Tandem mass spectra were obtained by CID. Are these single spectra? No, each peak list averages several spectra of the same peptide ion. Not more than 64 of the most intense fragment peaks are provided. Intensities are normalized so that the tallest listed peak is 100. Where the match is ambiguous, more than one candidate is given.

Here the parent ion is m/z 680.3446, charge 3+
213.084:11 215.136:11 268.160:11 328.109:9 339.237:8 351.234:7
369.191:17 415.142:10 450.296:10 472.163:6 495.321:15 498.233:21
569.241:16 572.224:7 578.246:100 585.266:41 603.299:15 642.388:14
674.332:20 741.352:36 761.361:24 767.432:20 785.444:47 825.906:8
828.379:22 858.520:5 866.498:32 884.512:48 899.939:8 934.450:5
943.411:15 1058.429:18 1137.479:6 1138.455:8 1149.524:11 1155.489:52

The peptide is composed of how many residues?
19 residues long.

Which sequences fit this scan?
ELFKPGLVPDDSGVSEGHR
Estimated confidence: 0.99
Lower-ranked matches: n/a

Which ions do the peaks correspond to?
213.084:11[internal PD] 215.136:11[a2] 268.160:11[internal PGL] 328.109:9[internal PDD] 339.237:8[unassigned] 351.234:7[unassigned]
369.191:17[y3] 415.142:10[internal PDDS] 450.296:10[unassigned] 472.163:6[internal PDDSG] 495.321:15[unassigned] 498.233:21[y4]
569.241:16[y11-H2O++] 572.224:7[unassigned] 578.246:100[y11++] 585.266:41[y5] 603.299:15[unassigned] 642.388:14[unassigned]
674.332:20[precursor-H2O+++] 741.352:36[y7] 761.361:24[y15++] 767.432:20[b7-H2O] 785.444:47[b7] 825.906:8[unassigned]
828.379:22[y8] 858.520:5[unassigned] 866.498:32[b8-H2O] 884.512:48[b8] 899.939:8[unassigned] 934.450:5[unassigned]
943.411:15[y9] 1058.429:18[y10] 1137.479:6[y11-H2O] 1138.455:8[y11-NH3] 1149.524:11[unassigned] 1155.489:52[y11]